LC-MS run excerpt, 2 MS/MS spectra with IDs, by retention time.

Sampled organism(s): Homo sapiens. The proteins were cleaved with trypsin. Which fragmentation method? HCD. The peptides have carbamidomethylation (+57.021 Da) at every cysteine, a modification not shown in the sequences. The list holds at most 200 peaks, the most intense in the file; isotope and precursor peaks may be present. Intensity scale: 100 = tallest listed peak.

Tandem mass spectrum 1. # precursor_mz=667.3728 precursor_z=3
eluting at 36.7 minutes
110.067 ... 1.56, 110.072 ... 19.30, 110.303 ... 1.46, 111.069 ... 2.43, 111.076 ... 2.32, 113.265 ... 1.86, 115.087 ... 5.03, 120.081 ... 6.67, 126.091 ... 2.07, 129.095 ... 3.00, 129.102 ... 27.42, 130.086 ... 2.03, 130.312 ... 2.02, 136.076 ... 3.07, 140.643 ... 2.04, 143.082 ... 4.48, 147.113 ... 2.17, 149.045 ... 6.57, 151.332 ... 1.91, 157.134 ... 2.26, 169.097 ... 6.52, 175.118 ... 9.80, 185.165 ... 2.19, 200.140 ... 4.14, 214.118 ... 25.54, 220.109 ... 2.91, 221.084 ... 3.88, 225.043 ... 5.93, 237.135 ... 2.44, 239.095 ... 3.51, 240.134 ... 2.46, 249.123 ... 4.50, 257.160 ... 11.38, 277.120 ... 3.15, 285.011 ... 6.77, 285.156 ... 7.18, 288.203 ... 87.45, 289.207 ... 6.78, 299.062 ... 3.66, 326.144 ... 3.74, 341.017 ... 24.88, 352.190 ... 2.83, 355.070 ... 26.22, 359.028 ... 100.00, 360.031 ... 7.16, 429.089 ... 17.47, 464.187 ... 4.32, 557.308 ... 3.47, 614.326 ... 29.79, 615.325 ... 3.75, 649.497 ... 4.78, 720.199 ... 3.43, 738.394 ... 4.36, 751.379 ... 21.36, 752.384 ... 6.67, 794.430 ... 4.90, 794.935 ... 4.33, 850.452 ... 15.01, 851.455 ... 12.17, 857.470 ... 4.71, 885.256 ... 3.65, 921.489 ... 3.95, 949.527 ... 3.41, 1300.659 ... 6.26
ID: AAAAKPNNLSLVVHGPGDLR (very strong)
Mass error: +0.1 ppm | Matched intensity: 49% | Bonds covered: 12 of 19 | From protein: Sorbitol dehydrogenase (SORD, Q00796) | Position in protein: 2-21
Ion assignments:
175.118 → y1
288.203 → y2
557.308 → y5
614.326 → y6
751.379 → y7
850.452 → y8
949.527 → y9
794.430 → y15^2
143.082 → b2
214.118 → b3
285.156 → b4
738.394 → b8
921.489 → b10-NH3
115.087 → a2
257.160 → a4
200.140 → int. AK
237.135 → int. VH
326.144 → int. PNN
110.072 → immonium H
111.076 → immonium H iso1
289.207 → y2 iso1
615.325 → y6 iso1
752.384 → y7 iso1
794.935 → y15^2 iso1
851.455 → y8 iso1

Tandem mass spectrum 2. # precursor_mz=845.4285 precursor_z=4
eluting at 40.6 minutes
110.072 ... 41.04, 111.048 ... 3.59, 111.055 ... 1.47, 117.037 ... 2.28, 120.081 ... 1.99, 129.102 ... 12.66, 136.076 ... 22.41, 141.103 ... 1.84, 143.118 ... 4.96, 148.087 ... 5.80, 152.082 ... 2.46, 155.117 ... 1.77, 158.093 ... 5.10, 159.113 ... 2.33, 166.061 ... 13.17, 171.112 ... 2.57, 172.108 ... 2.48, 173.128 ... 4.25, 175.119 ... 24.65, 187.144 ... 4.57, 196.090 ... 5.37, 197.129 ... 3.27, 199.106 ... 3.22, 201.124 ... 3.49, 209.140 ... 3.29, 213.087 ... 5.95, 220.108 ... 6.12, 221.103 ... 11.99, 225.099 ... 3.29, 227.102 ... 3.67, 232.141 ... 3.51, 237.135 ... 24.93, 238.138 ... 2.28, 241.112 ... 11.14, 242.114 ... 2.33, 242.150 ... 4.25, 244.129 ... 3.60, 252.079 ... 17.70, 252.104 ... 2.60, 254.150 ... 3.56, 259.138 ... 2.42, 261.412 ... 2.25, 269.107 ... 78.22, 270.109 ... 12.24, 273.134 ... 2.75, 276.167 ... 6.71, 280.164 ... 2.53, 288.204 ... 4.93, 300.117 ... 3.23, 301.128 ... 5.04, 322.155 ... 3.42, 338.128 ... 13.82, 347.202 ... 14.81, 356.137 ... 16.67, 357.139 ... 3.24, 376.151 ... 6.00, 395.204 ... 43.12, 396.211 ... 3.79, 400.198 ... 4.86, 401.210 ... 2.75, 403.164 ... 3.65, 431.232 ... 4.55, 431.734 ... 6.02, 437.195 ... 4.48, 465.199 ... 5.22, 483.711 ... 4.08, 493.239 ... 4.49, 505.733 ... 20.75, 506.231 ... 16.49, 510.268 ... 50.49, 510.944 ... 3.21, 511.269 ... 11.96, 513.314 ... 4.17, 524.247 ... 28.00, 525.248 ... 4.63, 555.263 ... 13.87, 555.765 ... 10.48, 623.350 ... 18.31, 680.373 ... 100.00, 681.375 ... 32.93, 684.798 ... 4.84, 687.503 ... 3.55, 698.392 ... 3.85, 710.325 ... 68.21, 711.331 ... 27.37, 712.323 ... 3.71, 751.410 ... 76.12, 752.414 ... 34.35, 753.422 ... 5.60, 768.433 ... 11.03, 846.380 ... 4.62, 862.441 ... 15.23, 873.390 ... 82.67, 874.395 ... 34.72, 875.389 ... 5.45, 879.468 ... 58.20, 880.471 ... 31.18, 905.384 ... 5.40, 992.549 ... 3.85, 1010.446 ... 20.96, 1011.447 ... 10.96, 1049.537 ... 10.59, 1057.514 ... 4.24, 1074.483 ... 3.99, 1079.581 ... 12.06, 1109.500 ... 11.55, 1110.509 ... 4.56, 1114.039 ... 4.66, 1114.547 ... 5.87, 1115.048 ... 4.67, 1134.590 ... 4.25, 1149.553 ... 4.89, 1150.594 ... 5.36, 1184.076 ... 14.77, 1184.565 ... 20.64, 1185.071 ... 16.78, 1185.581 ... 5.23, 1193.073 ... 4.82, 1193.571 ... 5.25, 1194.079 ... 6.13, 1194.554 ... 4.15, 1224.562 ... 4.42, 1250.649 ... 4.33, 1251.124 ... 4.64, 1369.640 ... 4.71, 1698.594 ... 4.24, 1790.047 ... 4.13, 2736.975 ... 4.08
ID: [Acetyl]-KVEGQLGCKPEVTIECTGAEASIQAGIYATR (strong)
Mass error: +7.5 ppm | Matched intensity: 35% | Bonds covered: 11 of 30 | From protein: Sorbitol dehydrogenase (SORD, Q00796) | Position in protein: 235-265
Ion assignments:
175.119 → y1
276.167 → y2
347.202 → y3
510.268 → y4
623.350 → y5
680.373 → y6
751.410 → y7
879.468 → y8
992.549 → y9
1079.581 → y10
171.112 → b1
158.093 → y1-NH3
259.138 → y2-NH3
493.239 → y4-NH3
862.441 → y8-NH3
431.232 → y8-H2O^2
143.118 → a1
242.150 → int. AGI
403.164 → int. IEC
136.076 → immonium Y
511.269 → y4 iso1
681.375 → y6 iso1
752.414 → y7 iso1
753.422 → y7 iso2
880.471 → y8 iso1